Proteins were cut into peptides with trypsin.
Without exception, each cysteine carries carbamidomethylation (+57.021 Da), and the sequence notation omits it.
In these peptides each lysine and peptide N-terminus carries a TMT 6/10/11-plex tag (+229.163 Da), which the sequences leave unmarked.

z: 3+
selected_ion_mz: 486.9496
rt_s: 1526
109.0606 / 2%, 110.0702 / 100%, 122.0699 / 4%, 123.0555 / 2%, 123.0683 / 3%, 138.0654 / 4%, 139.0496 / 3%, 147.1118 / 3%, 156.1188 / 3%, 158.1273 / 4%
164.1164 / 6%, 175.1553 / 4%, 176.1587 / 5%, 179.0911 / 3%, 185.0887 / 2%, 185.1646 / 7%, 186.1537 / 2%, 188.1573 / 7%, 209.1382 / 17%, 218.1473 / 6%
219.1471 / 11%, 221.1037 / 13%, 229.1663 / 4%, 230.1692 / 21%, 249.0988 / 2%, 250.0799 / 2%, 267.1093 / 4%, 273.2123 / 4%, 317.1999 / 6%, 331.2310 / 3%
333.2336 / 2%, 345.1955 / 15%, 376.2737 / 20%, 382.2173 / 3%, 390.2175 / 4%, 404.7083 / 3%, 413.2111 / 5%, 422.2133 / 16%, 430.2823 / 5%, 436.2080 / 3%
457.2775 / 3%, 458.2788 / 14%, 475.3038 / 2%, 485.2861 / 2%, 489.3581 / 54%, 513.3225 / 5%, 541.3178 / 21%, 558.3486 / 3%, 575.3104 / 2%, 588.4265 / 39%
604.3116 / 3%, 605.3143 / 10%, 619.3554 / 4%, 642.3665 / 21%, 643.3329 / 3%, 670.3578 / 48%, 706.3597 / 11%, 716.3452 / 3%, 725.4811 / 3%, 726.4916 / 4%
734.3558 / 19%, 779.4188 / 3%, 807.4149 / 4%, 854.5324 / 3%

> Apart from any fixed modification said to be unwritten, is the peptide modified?
Yes, it has oxidation on M3.

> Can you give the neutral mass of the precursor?
Evaluating 3 × (m/z − 1.00728) gives 1457.827 Da.

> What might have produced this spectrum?
DLM[Oxidation]EHVIK [99%]

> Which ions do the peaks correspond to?
376.27 = y1, 489.36 = y2, 588.43 = y3, 725.48 = y4, 854.53 = y5, 345.20 = b1, 458.28 = b2, 605.31 = b3, 734.36 = b4, 436.21 = b5^2, 541.32 = b3-CH4SO, 670.36 = b4-CH4SO, 716.35 = b4-H2O, 807.41 = b5-CH4SO, 317.20 = a1, 430.28 = a2, 706.36 = a4, 249.10 = internal-EH-H2O, 267.11 = internal-EH, 110.07 = imm. H, 230.17 = intact tag

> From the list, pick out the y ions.
y1, y2, y3, y4 and y5.

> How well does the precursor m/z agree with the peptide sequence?
The m/z should be 486.9512 in theory, so the error is -3.3 ppm.

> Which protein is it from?
S-adenosylmethionine synthase (HaLaN_07458, A0A699YPH6, Haematococcus lacustris), residues 27 to 34.

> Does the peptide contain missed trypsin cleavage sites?
None were missed.